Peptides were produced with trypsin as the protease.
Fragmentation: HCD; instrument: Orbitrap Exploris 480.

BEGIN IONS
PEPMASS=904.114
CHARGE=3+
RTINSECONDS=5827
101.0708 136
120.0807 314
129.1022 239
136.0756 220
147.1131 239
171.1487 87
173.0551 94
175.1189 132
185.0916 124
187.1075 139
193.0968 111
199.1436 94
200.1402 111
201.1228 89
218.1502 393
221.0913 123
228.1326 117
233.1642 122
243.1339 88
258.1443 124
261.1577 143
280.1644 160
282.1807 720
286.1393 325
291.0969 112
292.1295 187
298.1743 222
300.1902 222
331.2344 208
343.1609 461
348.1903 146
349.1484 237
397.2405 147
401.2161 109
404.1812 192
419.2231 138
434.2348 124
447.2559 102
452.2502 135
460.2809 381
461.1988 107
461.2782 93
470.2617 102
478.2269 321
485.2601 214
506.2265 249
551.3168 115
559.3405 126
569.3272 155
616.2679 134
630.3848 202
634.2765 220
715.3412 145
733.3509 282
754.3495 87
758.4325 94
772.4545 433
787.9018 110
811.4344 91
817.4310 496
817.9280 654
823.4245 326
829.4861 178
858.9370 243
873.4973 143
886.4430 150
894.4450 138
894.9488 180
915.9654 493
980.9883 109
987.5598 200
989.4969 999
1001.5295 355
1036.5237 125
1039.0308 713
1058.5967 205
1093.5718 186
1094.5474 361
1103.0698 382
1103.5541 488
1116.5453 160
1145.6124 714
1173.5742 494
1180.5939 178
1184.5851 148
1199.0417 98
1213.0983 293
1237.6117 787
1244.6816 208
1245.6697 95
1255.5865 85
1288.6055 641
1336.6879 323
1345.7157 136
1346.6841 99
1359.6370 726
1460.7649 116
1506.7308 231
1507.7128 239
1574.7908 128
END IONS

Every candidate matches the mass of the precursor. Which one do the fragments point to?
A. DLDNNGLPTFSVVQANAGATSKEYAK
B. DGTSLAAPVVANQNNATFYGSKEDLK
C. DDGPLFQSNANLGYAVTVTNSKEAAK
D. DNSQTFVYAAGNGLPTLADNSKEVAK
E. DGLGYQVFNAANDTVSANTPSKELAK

Choose E, DGLGYQVFNAANDTVSANTPSKELAK. Matched fragment ions of the b and y series: 2 for A, 2 for B, 2 for C, 2 for D and 28 for E.

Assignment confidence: high, 99%
Explained peaks:
101.0708: imm Q
120.0807: imm F
129.1022: y1-H2O
136.0756: imm Y
147.1131: y1
173.0551: b2
185.0916: int. PS
187.1075: int. VS
193.0968: int. GY-CO
200.1402: y2-H2O
201.1228: y2-NH3
218.1502: y2
221.0913: int. GY
228.1326: int. QV
243.1339: int. EL
258.1443: a3
286.1393: b3
292.1295: int. YQ
331.2344: y3
343.1609: b4
349.1484: int. GYQ
460.2809: y4
478.2269: a5
506.2265: b5
616.2679: b6-H2O
634.2765: b6
715.3412: b7-H2O
733.3509: b7
772.4545: y7
787.9018: y15(2+)
823.4245: y16(2+)
858.9370: y17(2+)
873.4973: y8
915.9654: y18(2+)
980.9883: y19-NH3(2+)
987.5598: y9
989.4969: y19(2+)
1039.0308: y20(2+)
1058.5967: y10
1094.5474: y21-NH3(2+)
1103.0698: y21(2+)
1145.6124: y11
1184.5851: y22(2+)
1213.0983: y23(2+)
1244.6816: y12
1345.7157: y13
1460.7649: y14
1574.7908: y15